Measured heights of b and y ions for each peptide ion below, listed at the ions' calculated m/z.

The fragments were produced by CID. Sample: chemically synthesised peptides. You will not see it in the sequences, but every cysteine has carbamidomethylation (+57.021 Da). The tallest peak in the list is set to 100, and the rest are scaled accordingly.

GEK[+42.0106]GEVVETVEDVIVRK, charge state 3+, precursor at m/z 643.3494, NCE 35
307.721(2)(y5^2) 357.177(12)(b3)
515.366(1)(y4) 529.814(2)(y9^2)
543.241(1)(b5) 594.335(2)(y10^2)
614.435(3)(y5) 693.404(8)(y12^2)
729.462(1)(y6) 757.925(9)(y13^2)
786.436(100)(y14^2) 858.504(2)(y7)
871.488(47)(y15^2)

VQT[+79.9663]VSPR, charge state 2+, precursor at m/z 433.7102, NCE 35
175.119(10)(y1) 228.134(33)(b2)
272.172(28)(y2) 320.147(3)(y5^2)
359.204(100)(y3) 384.176(91)(y6^2)
409.148(24)(b3) 458.272(30)(y4)
508.217(9)(b4) 595.249(7)(b5)
639.286(48)(y5) 692.302(3)(b6)
767.345(2)(y6)

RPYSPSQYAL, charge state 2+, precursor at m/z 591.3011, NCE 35
203.139(2)(y2) 366.202(2)(y3)
417.224(1)(b3) 490.235(16)(b8^2)
504.257(4)(b4) 525.754(100)(b9^2)
678.346(3)(y6) 765.378(1)(y7)
816.400(7)(b7) 979.463(8)(b8)
1050.500(3)(b9)

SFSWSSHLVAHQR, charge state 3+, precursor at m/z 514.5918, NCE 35
175.119(1)(y1) 235.108(7)(b2)
322.140(2)(b3) 430.746(22)(y7^2)
440.236(14)(y3) 474.262(4)(y8^2)
508.219(2)(b4) 610.342(16)(y5)
654.334(100)(y11^2) 684.328(9)(b12^2)
723.426(1)(y6) 727.868(2)(y12^2)